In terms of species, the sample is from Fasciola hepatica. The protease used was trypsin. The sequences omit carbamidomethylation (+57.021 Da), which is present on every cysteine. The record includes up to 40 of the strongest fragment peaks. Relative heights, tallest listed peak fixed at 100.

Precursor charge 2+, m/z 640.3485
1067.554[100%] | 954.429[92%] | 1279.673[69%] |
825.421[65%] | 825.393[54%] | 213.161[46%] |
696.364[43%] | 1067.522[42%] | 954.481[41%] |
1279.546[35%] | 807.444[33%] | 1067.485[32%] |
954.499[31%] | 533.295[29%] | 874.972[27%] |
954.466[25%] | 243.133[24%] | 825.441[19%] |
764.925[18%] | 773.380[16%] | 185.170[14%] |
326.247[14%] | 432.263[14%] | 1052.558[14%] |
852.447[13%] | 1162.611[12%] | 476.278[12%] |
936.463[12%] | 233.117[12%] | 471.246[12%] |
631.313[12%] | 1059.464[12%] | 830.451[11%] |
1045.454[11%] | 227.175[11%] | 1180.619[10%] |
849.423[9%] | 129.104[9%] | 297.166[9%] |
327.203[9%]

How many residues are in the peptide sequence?
It has 11 residues.

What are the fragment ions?
432.263 (y4), 533.295 (y5), 696.364 (y6), 825.421 (y7), 954.466 (y8), 1067.522 (y9), 1180.619 (y10), 213.161 (b2), 326.247 (b3), 936.463 (y8-H2O), 1162.611 (y10-H2O), 830.451 (b7-H2O)

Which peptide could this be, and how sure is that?
VLLEEYTSAVR
Match confidence: 99%
Other possibilities: none

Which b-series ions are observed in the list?
b2 and b3.

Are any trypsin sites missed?
Zero.